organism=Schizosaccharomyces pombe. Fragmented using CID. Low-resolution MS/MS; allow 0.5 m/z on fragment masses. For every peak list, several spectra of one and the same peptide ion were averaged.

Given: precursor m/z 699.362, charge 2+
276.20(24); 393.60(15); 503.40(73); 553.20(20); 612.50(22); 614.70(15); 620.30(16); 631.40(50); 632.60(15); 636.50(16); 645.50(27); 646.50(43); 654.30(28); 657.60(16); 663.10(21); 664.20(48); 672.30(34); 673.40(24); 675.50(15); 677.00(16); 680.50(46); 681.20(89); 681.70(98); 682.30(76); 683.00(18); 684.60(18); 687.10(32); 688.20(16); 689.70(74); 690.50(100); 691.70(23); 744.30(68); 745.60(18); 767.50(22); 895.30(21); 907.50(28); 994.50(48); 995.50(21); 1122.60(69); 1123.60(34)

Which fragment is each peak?
mz,ion
503.40,y4
631.40,y5
744.30,y6
907.50,y7
994.50,y8
1122.60,y9
276.20,b2
654.30,b5
767.50,b6
895.30,b7
690.50,precursor-H2O++
632.60,y5 iso1
995.50,y8 iso1
1123.60,y9 iso1

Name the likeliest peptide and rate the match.
FQQSYLQSIQR
Match confidence: confident

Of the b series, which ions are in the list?
b2, b5, b6 and b7.

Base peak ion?
The peak at m/z 690.50 comes from precursor-H2O++, that is, the whole peptide after loss of water.

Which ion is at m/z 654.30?
Ion: b5. m/z: 654.30. Corresponds to the first 5 residues (FQQSY), charge 1+.